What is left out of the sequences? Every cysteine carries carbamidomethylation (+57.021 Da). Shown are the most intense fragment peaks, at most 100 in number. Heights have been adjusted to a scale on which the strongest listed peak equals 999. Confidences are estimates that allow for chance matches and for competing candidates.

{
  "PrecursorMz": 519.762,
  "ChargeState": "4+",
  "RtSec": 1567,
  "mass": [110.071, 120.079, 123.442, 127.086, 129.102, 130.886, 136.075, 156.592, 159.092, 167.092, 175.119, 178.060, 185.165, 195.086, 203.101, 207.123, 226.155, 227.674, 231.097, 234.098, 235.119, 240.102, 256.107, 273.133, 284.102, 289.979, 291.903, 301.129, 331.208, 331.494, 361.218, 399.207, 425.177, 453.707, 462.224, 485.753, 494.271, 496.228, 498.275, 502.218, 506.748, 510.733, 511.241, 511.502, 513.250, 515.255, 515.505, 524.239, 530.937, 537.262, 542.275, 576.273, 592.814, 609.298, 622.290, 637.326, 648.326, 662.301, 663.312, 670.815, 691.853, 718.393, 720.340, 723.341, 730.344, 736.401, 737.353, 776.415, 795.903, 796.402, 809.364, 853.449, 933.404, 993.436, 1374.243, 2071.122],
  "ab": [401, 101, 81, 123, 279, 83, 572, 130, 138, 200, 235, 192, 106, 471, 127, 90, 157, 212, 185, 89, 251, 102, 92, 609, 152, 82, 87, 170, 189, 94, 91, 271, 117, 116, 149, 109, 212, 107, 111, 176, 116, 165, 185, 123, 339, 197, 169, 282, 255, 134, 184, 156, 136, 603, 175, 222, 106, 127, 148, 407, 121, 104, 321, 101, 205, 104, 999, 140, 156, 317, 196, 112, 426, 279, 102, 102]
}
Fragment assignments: y1 +R at 175.119 | y2++ +H at 156.592 | y3 +S at 399.207 | y4 +N at 513.250 | y8 at 993.436 | y10++ +HL at 622.290 | y11++ +P at 670.815 | y12++ +V at 720.340 | b2 +GH at 195.086 | b4 +TE at 425.177 | b5 +V at 524.239 | b6 +I at 637.326 | b7 +V at 736.401 | b9++ +PH at 485.753 | b11++ +LT at 592.814 | y4-NH3 at 496.228 | y11-NH3++ at 662.301 | b7-H2O at 718.393 | b12-H2O++ at 648.326 | b13-H2O++ at 691.853 | a2 at 167.092 | precursor-H2O++++ at 515.255 | precursor-NH3++++ at 515.505 | imm(H) at 110.071 | imm(Y) at 136.075
Ranked matches: {"GHTEVIVPHLTESYNSHR": "confident, 99%"}
Mods: none | Formula: C90H138N28O29 | Theoretical neutral mass: 2075.0185 Da | Intensity explained: 37% | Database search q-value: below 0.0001 | Source protein: Ubiquitin-like modifier-activating enzyme 6 (UBA6, A0AVT1) | Location: 598-615 | Protein's organism: Homo sapiens | Precursor neutral mass: 2075.019 Da | Order not fixed by the main ion series: G1-H2, T3-E4, E12-Y14
Probable second peptide in the scan: NWQDYGVR [z=2] - b2 at 301.129 | y3 at 331.208 | y4 at 494.271 | y5 at 609.298 | y6 at 737.353

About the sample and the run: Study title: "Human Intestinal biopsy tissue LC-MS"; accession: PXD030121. Organism of origin: Homo sapiens. The sample: material: colon biopsy tissue; clinical group: severe ulcerative colitis; treatment: none (no infliximab history). Proteins were subjected to digestion with trypsin. Precursors were fragmented using HCD; instrument: Orbitrap Exploris 480.